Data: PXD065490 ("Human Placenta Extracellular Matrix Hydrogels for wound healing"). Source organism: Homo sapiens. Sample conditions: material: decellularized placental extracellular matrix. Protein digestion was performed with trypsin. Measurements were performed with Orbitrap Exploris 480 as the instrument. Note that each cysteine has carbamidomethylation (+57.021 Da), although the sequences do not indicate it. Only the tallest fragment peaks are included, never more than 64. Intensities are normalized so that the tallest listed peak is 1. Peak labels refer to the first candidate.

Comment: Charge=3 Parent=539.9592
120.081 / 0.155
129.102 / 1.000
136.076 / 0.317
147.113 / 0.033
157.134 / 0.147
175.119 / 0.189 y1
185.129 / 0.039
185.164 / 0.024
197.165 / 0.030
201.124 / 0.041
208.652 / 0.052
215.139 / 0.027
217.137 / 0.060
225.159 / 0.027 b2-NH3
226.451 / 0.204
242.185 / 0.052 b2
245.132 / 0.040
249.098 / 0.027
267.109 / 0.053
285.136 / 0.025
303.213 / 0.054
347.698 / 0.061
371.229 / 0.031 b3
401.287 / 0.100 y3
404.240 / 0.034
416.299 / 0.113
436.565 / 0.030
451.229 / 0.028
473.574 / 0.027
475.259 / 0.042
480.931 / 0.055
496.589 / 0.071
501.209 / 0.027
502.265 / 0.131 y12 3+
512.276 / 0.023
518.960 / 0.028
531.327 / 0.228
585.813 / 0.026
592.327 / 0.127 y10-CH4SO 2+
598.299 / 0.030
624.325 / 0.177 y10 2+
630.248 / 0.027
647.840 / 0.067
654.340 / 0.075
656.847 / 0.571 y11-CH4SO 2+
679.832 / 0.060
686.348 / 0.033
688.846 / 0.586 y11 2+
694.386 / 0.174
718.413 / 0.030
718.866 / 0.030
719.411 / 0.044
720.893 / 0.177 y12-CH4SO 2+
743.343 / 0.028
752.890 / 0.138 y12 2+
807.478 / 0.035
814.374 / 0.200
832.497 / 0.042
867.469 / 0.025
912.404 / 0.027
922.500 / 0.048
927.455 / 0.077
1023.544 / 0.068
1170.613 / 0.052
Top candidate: LKEAEREVM[+15.9949]DLLR (0.90)
Chemical formula: C68H120N20O23S
Share of listed intensity explained: 35%
Bonds covered: 5 of 12
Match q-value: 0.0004
From protein: Laminin subunit gamma-1 (LAMC1, P11047)
Residues: 1075-1087
Neutral mass: 1616.856 Da
Looks chimeric with: ALEHFTDLYDIKR, 3+, precursor 540.95. Ions: 185.129 -> b2 | 303.213 -> y2 | 416.299 -> y3 | 451.229 -> b4 | 531.327 -> y4 | 598.299 -> b5 | 694.386 -> y5 | 807.478 -> y6 | 814.374 -> b7 | 922.500 -> y7 | 927.455 -> b8 | 1023.544 -> y8 | 1170.613 -> y9